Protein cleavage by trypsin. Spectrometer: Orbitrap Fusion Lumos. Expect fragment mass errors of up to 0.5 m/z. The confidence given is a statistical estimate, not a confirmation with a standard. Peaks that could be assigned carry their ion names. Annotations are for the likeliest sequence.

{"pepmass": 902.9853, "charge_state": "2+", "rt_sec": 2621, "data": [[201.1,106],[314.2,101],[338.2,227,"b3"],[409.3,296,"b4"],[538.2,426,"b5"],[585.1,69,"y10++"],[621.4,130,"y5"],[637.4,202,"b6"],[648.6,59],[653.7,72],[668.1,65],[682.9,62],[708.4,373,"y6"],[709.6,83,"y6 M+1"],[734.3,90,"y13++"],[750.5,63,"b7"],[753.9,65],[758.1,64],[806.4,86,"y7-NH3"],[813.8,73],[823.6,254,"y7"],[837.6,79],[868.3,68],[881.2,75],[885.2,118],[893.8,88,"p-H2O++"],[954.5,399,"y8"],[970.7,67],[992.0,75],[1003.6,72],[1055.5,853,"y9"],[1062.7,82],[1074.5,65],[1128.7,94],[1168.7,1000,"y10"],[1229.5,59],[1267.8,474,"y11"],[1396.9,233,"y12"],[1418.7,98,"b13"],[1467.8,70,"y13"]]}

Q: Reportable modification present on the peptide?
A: Yes, modified as follows: cyclisation to pyroglutamate on the N-terminus.

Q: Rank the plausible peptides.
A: (pyro)-QLLAEVLTMDSPHVIR - 99%

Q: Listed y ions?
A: y5, y6, y7, y8, y9, y10, y11, y12 and y13.

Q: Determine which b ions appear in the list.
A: b3, b4, b5, b6, b7 and b13.